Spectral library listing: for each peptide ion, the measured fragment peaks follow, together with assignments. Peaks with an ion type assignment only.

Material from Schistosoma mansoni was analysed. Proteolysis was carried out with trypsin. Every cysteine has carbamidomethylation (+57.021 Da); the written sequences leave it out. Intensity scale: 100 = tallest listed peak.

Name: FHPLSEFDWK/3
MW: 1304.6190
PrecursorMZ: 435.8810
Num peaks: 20
102.055 35 imm E
110.072 21 imm H
120.081 100 imm F
129.102 25 y1-H2O
130.087 13 y1-NH3
147.113 28 y1
159.092 52 imm W
183.149 13 internal-PL-CO
211.144 8 internal-PL
257.140 14 a2
285.135 93 b2
316.166 14 y2-NH3
333.192 79 y2
382.187 11 b3
448.220 27 y3
467.276 19 a4
495.271 9 b4
564.293 13 b5-H2O
595.288 31 y4
706.321 10 y5-H2O
Est. probability: 99%

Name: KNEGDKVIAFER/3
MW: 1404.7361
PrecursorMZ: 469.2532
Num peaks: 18
101.108 4 a1
102.055 8 imm E
120.081 8 imm F
175.119 22 y1
185.129 4 internal-IA
226.119 11 y3++
244.093 4 internal-NE
287.135 4 y2-NH3
304.162 3 y2
451.230 28 y3
505.240 4 y4-NH3
522.268 87 y4
527.209 6 b5-NH3
544.237 14 b5
635.352 100 y5
672.331 21 b6
734.421 20 y6
753.391 3 b7-H2O
Est. probability: 99%